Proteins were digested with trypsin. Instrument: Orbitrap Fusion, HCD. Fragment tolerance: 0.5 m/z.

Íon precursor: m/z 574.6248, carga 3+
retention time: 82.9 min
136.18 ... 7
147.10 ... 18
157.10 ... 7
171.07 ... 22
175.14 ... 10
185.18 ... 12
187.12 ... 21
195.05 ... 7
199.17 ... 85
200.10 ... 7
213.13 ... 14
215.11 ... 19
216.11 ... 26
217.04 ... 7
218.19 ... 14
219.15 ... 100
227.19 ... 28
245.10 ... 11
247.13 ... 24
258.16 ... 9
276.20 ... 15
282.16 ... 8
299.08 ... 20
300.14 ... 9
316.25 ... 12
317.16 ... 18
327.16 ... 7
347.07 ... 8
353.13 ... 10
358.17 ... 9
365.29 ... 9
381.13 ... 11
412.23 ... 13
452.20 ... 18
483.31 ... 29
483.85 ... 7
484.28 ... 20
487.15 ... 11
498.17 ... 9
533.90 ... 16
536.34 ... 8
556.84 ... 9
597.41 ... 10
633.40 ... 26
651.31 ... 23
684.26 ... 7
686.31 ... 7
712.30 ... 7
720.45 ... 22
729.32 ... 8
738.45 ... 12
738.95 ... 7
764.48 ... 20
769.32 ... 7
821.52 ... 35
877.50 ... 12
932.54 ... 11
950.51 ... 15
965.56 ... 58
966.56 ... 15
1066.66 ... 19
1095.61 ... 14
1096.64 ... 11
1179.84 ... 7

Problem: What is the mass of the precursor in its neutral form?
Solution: 1720.853 Da, which is the difference m/z − 1.00728 multiplied by 3.

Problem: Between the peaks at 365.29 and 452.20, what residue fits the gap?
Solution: Here the gap is 86.91, a match for serine (S) with its residue mass of 87.03.

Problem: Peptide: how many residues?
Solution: Residue count: 16.

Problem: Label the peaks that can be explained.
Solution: 147.10 = y1, 218.19 = y2, 365.29 = y3, 452.20 = y4, 651.31 = y6, 764.48 = y7, 877.50 = y8, 1095.61 = y10, 738.45 = y14^2, 247.13 = b2, 536.34 = b10^2, 633.40 = y6-H2O, 729.32 = y14-H2O^2, 219.15 = a2, 686.31 = a7, 1096.64 = y10 13C

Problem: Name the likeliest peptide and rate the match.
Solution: FVADGHSMILAQSFAK (99%)

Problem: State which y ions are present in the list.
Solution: y1, y2, y3, y4, y6, y7, y8, y10 and y14.

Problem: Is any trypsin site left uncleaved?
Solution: Missed cleavages: none.

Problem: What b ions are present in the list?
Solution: b2 and b10.

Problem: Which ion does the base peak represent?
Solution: m/z 219.15: a2, the first 2 residues (FV), charge 1+, minus CO.